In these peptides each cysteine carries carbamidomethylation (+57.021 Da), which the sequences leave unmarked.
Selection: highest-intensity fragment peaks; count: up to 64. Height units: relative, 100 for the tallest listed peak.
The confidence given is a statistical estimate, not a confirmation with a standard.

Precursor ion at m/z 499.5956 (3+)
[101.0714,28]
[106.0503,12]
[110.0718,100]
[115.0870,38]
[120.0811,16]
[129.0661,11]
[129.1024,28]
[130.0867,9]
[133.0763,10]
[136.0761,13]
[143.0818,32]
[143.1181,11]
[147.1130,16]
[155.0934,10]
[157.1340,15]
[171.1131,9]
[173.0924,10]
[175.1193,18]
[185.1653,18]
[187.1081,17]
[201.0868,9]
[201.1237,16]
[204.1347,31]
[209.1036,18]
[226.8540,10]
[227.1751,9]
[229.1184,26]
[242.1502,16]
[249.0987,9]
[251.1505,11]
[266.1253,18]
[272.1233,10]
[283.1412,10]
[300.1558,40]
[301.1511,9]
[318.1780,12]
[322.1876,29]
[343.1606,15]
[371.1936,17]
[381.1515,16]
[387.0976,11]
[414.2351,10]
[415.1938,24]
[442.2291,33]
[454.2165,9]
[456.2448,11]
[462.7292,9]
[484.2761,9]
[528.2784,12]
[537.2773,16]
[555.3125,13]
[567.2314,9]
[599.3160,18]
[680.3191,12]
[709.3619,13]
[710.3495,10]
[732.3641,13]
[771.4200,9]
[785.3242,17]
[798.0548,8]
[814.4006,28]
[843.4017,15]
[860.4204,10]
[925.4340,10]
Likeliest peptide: AAVEALQSQALHATS 99%
Modified residues: none
Theoretical neutral mass: 1495.7631 Da
Error: +1.3 ppm
Observed mass: 1495.765 Da
Peak labels: 110.0718 -> immonium H; 300.1558 -> internal-AVE; 115.0870 -> a2; 442.2291 -> b5; 143.0818 -> b2; 322.1876 -> internal-ALH; 814.4006 -> y8; 101.0714 -> immonium Q; 415.1938 -> y4; 599.3160 -> y6; 371.1936 -> b4; 242.1502 -> b3; 709.3619 -> y7-H2O; 555.3125 -> b6; 106.0503 -> y1; 528.2784 -> y5; 925.4340 -> y9-NH3; 414.2351 -> a5; 710.3495 -> y7-NH3; 462.7292 -> y9-H2O(2+)

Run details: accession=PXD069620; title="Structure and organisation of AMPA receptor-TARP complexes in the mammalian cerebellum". The sample was taken from Sus scrofa domesticus. Conditions of this sample: material: cerebellar synaptosome AMPA receptor complexes; treatment: GluA4 nanobody (Nb74) pull-down. Protein cleavage by trypsin. The instrument in this experiment was Q Exactive Plus; ions were fragmented by HCD.